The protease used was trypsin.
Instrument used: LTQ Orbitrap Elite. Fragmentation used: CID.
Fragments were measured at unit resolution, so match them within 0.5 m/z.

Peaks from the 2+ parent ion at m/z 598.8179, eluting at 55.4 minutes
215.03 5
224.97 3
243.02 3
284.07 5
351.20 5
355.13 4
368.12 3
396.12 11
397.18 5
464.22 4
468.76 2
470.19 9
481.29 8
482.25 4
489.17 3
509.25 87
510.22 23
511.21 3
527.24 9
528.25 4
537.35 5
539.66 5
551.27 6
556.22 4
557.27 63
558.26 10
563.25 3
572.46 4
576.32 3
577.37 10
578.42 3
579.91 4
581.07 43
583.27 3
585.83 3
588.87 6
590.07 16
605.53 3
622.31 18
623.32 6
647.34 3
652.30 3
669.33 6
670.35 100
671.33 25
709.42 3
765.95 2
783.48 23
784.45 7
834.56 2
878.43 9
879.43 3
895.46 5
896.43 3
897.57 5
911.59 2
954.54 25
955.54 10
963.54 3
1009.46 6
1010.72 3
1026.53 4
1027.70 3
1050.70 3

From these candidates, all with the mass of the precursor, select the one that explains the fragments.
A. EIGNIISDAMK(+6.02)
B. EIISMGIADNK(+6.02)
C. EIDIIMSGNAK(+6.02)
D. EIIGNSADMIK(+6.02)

Answer: A (EIGNIISDAMK(+6.02)). The number of matched b and y ions is 10 for A, 4 for B, 3 for C and 7 for D.

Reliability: 0.99
Matched peaks:
y2 284.07
y3 355.13
y4 470.19
y5 557.27
y6 670.35
y7 783.48
y8 897.57
y9 954.54
b5 527.24
y6-H2O 652.30
b4-H2O 396.12
b5-H2O 509.25
b6-H2O 622.31
b7-H2O 709.42
b9-H2O 895.46
b10-H2O 1026.53
prec-H2O^2 590.07
b5+i 528.25
y5+i 558.26
y6+i 671.33
y7+i 784.45
y9+i 955.54
b10-H2O+i 1027.70